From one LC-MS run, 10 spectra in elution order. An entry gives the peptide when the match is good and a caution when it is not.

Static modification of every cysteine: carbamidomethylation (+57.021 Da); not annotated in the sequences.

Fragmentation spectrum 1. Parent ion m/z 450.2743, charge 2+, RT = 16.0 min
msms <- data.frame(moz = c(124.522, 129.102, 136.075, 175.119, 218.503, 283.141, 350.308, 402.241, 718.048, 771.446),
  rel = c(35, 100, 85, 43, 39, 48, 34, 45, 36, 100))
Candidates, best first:
- KGNVVGAVR, 90%
Modifications: none | Protein: Cysteine proteinase (PROFUN_02372, A0A2P6NUM5) | Residues the ladder does not order: G2-V5, G6-V8
What each peak is: 175.119 is y1, 283.141 is b3-NH3, 402.241 is y4, 771.446 is y8

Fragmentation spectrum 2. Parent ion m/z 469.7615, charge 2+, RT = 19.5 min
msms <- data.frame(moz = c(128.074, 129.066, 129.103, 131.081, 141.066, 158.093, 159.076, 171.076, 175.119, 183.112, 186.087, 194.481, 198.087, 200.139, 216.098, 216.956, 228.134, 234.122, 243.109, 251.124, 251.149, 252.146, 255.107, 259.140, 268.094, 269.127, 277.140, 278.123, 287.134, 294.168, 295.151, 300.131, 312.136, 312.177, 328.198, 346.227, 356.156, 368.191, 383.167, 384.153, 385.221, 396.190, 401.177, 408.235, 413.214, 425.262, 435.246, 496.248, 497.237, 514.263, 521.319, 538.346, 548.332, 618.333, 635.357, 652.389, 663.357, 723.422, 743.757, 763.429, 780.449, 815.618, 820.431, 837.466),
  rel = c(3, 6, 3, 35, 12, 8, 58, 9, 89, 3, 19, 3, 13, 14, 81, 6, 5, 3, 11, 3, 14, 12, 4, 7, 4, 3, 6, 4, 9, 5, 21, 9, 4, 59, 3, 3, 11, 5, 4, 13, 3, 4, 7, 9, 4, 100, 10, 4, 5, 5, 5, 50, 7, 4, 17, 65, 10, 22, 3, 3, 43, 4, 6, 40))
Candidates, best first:
- LDRELHR, 50%
What each peak is: 158.093 is y1-NH3, 175.119 is y1, 294.168 is y2-H2O, 295.151 is y2-NH3, 312.177 is y2, 368.191 is b3-NH3, 383.167 is internal DRE-H2O, 385.221 is b3, 401.177 is internal DRE, 408.235 is y3-NH3, 413.214 is y6++, 425.262 is y3, 496.248 is b4-H2O, 497.237 is b4-NH3, 514.263 is b4

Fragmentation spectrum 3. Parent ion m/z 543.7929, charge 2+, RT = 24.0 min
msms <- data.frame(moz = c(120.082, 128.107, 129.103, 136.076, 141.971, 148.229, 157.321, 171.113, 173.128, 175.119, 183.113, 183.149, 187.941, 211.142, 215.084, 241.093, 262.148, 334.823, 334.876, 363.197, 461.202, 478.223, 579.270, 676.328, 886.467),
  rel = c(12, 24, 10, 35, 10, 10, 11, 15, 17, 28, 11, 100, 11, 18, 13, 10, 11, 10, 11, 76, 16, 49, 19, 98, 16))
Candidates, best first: no reliable match

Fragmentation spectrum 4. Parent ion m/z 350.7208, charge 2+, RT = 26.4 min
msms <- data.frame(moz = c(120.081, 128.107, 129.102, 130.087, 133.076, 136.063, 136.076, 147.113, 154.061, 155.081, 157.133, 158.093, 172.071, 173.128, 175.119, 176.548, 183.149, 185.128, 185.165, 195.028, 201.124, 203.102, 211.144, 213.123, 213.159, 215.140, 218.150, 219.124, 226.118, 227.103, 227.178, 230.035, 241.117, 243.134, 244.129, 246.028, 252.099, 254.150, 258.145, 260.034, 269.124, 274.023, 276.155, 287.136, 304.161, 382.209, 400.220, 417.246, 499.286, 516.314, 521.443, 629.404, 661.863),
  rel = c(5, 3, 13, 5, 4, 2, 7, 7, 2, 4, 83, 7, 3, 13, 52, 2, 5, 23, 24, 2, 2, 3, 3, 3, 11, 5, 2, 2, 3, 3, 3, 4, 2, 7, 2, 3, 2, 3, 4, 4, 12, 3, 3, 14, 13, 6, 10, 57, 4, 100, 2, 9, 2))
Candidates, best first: none found

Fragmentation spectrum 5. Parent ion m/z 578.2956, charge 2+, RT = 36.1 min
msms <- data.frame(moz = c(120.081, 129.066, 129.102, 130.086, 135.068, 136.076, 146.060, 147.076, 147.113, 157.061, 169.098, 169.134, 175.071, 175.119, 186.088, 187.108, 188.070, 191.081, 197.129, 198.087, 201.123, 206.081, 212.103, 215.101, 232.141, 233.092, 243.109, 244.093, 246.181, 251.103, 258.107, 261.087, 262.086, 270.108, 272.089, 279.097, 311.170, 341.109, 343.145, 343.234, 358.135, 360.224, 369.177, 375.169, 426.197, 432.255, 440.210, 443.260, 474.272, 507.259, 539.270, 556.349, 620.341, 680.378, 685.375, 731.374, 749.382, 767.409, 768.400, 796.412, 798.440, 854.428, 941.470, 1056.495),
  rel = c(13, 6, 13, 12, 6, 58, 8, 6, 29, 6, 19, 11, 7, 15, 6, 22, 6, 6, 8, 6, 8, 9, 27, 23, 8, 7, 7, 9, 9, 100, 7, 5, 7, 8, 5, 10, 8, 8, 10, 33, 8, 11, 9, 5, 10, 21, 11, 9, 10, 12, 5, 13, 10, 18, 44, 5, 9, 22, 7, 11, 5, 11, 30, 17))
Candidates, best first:
- GGQDLPNMPVK, 99%
Modifications: none | Protein: glucan 1,3-beta-glucosidase (PROFUN_07877, A0A2P6NKZ3) | Residues the ladder does not order: G1-Q3, P6-N7
What each peak is: 129.102 is y1-H2O, 130.086 is y1-NH3, 147.113 is y1, 243.109 is b3, 246.181 is y2, 341.109 is b4-NH3, 343.234 is y3, 358.135 is b4, 474.272 is y4, 685.375 is y6
Another precursor seems to contribute: VDSSSTFSLGR, charge 2, m/z 578.29; its peaks: 175.119 is y1, 215.101 is b2, 232.141 is y2, 432.255 is y4, 767.409 is y7, 941.470 is y9, 1056.495 is y10

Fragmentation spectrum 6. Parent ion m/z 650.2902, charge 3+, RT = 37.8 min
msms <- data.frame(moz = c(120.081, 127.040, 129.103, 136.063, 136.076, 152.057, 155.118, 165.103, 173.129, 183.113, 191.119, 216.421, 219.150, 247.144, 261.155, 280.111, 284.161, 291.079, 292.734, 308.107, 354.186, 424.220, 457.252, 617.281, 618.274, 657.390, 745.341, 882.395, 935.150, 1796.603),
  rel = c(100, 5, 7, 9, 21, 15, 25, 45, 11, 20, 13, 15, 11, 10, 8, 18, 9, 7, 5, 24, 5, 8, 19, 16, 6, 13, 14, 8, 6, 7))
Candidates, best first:
- FCFVAQENAHQCPGAGR, 90%
Modifications: only the fixed ones | Protein: Right handed beta helix domain-containing protein (PROFUN_10928, A0A2P6NC23) | Residues the ladder does not order: F1-C2, F3-H10, P13-R17
What each peak is: 120.081 is imm F, 219.150 is internal FV-CO, 247.144 is internal FV, 280.111 is a2, 308.107 is b2, 457.252 is y5, 617.281 is y6, 745.341 is y7

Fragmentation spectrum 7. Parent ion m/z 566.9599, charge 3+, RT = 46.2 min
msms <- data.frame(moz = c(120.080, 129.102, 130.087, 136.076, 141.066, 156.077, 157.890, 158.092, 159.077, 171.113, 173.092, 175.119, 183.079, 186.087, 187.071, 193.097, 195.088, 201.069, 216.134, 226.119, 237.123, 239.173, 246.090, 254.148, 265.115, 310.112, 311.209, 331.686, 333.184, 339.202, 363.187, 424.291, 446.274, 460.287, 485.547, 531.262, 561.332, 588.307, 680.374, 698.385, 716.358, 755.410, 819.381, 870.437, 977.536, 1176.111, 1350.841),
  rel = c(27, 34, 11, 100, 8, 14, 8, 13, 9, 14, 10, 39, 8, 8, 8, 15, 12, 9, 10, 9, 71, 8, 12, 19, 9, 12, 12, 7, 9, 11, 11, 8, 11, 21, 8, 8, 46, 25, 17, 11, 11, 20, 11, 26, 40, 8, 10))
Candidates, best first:
- MNANYKPTVSFIASR, 85%
Modifications: none | Protein: Alpha-12C2-mannosidase (PROFUN_07708, A0A2P6MM77) | Residues the ladder does not order: M1-N2, A3-K6, T8-V9, S10-F11, A13-S14
What each peak is: 120.080 is imm F, 136.076 is imm Y, 158.092 is y1-NH3, 175.119 is y1, 246.090 is b2, 331.686 is y6-H2O++, 333.184 is y3, 446.274 is y4, 680.374 is y6, 819.381 is b7, 977.536 is y9

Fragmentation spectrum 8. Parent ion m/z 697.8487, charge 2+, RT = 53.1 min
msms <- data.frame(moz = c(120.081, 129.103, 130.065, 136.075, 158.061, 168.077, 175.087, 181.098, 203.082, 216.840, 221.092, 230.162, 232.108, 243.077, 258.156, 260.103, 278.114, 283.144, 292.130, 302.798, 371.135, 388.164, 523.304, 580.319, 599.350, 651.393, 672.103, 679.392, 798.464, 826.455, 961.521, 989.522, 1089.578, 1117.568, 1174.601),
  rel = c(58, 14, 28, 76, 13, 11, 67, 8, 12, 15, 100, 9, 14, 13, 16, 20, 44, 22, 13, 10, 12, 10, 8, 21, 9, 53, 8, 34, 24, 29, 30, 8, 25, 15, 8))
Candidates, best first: unknown

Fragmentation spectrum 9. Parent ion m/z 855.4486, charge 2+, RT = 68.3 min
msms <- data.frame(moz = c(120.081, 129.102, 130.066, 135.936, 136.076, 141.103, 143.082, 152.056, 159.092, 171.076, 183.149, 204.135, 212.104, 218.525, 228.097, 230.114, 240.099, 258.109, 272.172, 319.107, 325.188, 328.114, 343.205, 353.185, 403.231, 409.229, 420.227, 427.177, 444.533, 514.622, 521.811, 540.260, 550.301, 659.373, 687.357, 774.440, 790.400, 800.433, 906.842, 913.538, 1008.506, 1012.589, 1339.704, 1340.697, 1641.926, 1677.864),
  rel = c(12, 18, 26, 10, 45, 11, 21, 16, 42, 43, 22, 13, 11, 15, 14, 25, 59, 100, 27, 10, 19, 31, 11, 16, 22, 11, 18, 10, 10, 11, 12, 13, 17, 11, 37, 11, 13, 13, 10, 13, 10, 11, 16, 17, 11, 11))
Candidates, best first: no confident match

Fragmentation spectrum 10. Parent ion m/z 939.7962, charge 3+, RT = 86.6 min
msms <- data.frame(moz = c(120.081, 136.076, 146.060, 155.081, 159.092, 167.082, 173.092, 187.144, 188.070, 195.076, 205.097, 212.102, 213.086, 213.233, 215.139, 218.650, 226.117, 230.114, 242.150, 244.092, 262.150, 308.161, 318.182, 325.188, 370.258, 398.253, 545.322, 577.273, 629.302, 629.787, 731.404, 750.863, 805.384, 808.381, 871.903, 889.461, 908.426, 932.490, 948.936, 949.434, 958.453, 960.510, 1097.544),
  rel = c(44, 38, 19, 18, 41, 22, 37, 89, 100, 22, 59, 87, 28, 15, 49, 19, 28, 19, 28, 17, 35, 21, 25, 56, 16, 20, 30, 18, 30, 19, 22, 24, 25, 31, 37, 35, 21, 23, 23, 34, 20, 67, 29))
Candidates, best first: no reliable match

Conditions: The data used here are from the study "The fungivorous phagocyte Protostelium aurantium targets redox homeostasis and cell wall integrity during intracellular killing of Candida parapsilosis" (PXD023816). Organisms in this study: Lodderomyces parapsilosis and Planoprotostelium fungivorum. Sample conditions: material: amoeba trophozoite cytoplasmic granules; medium: 2 mM phosphate buffer with Candida parapsilosis as food; extract: 2% acetic acid extract of membrane pellet, 10 kDa concentrated. Enzyme used for proteolysis: trypsin. The data come from Q Exactive HF.